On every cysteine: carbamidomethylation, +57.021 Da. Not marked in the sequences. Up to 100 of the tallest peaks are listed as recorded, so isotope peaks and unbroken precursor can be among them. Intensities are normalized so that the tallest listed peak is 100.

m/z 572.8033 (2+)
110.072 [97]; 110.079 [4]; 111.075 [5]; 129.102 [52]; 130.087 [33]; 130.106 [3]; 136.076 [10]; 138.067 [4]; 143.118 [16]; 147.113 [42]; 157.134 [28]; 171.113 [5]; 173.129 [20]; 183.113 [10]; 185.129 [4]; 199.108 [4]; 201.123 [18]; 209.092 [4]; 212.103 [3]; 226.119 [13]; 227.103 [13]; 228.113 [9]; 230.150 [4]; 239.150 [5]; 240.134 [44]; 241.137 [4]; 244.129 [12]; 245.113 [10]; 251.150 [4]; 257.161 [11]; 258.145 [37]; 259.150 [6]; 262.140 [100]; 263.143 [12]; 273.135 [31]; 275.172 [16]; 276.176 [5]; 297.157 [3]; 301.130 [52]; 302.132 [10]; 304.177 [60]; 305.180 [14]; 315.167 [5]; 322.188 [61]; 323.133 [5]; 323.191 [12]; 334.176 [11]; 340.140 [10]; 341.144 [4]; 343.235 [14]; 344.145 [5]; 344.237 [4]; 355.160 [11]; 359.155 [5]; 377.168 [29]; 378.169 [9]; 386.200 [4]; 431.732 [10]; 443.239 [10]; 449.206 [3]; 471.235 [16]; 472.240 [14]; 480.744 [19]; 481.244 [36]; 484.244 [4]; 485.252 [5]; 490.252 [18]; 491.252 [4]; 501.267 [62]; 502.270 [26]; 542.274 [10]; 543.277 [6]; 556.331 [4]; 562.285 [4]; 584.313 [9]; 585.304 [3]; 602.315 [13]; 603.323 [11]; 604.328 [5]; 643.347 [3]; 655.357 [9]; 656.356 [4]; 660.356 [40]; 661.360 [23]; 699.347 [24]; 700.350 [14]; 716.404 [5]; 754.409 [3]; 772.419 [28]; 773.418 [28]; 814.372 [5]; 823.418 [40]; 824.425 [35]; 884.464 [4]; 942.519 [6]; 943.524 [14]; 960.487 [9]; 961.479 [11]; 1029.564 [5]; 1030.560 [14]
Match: AIHYGILDDK
Posterior probability: 0.99
PTMs: none | Molecular formula: C52H81N13O16 | Matched intensity: 60% | Bond coverage: 8 of 9 | Organism: Homo sapiens | Neutral mass: 1143.592 Da
Peak labels:
110.072  imm(H)
111.075  imm(H) 13C
129.102  y(1)-H2O
130.087  y(1)-NH3
130.106  y(1)-H2O 13C
136.076  imm(Y)
143.118  int(GI-CO)
147.113  y(1)
157.134  a(2)
171.113  int(GI)
185.129  b(2)
244.129  y(2)-H2O
245.113  y(2)-NH3
251.150  int(IH)
262.140  y(2)
263.143  y(2) 13C
273.135  int(HY-CO)
301.130  int(HY)
302.132  int(HY) 13C
304.177  b(3)-H2O
305.180  b(3)-H2O 13C
322.188  b(3)
323.191  b(3) 13C
334.176  int(YGI)
344.145  int(LDD)
359.155  y(3)-H2O
377.168  y(3)
378.169  y(3) 13C
471.235  int(IHYG)
472.240  y(4)-H2O
480.744  y(8)²⁺
485.252  b(4)
490.252  y(4)
491.252  y(4) 13C
542.274  b(5)
543.277  b(5) 13C
655.357  b(6)
656.356  b(6) 13C
660.356  y(6)
661.360  y(6) 13C
823.418  y(7)
824.425  y(7) 13C
960.487  y(8)

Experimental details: Sample organism: Homo sapiens. Fragmentation type: HCD.